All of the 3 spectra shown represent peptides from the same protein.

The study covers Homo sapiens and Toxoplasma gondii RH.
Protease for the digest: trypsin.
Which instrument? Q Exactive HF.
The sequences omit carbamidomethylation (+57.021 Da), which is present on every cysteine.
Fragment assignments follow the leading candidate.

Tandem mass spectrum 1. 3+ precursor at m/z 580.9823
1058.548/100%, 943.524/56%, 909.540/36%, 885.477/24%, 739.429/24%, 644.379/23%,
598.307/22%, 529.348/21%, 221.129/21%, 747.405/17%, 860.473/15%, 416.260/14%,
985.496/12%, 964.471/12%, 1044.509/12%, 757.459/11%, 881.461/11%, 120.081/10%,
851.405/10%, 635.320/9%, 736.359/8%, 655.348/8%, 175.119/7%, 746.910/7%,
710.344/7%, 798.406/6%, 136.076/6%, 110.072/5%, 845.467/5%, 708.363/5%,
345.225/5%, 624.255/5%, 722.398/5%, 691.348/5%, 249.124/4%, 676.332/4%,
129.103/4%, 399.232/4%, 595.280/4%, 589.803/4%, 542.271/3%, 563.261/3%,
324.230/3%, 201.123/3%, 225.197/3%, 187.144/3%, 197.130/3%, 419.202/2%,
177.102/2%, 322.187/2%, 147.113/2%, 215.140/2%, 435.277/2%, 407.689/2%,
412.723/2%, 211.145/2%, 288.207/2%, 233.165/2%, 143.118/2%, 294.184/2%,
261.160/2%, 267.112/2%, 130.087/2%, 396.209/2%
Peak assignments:
m/z 110.072: immonium H
m/z 120.081: immonium F
m/z 175.119: y1+
m/z 221.129: a2+
m/z 233.165: FL-CO internal
m/z 249.124: b2+
m/z 261.160: FL internal
m/z 322.187: ALH internal
m/z 345.225: y3+
m/z 399.232: y4-NH3+
m/z 416.260: y4+
m/z 529.348: y5+
m/z 598.307: y11++
m/z 644.379: y6+
m/z 746.910: y14++
m/z 757.459: y7+
m/z 943.524: y9+
m/z 1058.548: y10+
Suggested sequence: TFLALHDGELDLAAVR [confident, 99%]

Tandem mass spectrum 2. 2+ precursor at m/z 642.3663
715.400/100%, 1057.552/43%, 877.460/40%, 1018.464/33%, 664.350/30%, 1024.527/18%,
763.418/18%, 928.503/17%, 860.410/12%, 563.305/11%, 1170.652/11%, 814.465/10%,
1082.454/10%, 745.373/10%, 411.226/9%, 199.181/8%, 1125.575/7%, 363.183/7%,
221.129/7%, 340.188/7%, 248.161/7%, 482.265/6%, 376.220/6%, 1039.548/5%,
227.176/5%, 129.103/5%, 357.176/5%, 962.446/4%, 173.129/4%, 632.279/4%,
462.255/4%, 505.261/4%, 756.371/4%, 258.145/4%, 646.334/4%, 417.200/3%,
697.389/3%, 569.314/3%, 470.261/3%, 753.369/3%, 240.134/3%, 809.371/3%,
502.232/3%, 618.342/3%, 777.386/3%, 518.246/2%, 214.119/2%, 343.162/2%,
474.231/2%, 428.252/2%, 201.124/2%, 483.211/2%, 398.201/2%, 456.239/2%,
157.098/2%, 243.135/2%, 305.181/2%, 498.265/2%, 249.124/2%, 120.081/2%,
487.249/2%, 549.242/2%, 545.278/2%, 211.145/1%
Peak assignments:
m/z 129.103: y1-H2O+
m/z 199.181: a2+
m/z 211.145: PL internal
m/z 214.119: NV internal
m/z 227.176: b2+
m/z 243.135: LE internal
m/z 305.181: y3+
m/z 340.188: PLE internal
m/z 343.162: ENV internal
m/z 357.176: LEN internal
m/z 376.220: y4+
m/z 411.226: PLEA internal
m/z 456.239: y9-NH3++
m/z 470.261: b4+
m/z 487.249: y5-H2O+
m/z 505.261: y5+
m/z 618.342: y6+
m/z 697.389: y7-H2O+
m/z 715.400: y7+
m/z 814.465: y8+
m/z 928.503: y9+
m/z 1039.548: y10-H2O+
m/z 1057.552: y10+
m/z 1170.652: y11+
Suggested sequence: ILENVPLEAASK [confident, 99%]

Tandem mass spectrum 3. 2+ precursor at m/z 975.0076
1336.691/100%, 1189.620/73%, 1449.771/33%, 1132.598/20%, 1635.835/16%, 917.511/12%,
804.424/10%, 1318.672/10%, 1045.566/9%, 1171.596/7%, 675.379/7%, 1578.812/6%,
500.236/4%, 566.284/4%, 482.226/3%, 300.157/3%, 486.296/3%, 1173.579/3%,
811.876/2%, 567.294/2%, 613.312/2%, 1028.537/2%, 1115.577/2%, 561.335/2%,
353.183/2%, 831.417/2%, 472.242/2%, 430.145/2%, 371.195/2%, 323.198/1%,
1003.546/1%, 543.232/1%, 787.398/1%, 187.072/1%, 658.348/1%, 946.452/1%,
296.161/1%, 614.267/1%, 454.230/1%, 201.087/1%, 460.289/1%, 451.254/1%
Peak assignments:
m/z 187.072: GE internal
m/z 201.087: b2+
m/z 296.161: b3-H2O+
m/z 300.157: LGE internal
m/z 353.183: b4-H2O+
m/z 371.195: b4+
m/z 460.289: y4+
m/z 472.242: a5+
m/z 482.226: b5-H2O+
m/z 500.236: b5+
m/z 561.335: y5+
m/z 658.348: y6-NH3+
m/z 675.379: y6+
m/z 787.398: y7-NH3+
m/z 804.424: y7+
m/z 917.511: y8+
m/z 1028.537: y9-NH3+
m/z 1045.566: y9+
m/z 1115.577: y10-NH3+
m/z 1132.598: y10+
m/z 1189.620: y11+
m/z 1318.672: y12-H2O+
m/z 1336.691: y12+
m/z 1449.771: y13+
m/z 1578.812: y14+
m/z 1635.835: y15+
Suggested sequence: EALGEIFGSQLENTTALR [confident, 99%]

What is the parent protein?
N-terminal acetyltransferase complex subunit NA RG 1, putative (BN1205_064170, B6KDY4, Toxoplasma gondii).

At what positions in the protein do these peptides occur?
TFLALHDGELDLAAVR (696-711), ILENVPLEAASK (754-765), EALGEIFGSQLENTTALR (841-858).

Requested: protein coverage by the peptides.
They account for 46 of the protein's 964 residues (5%).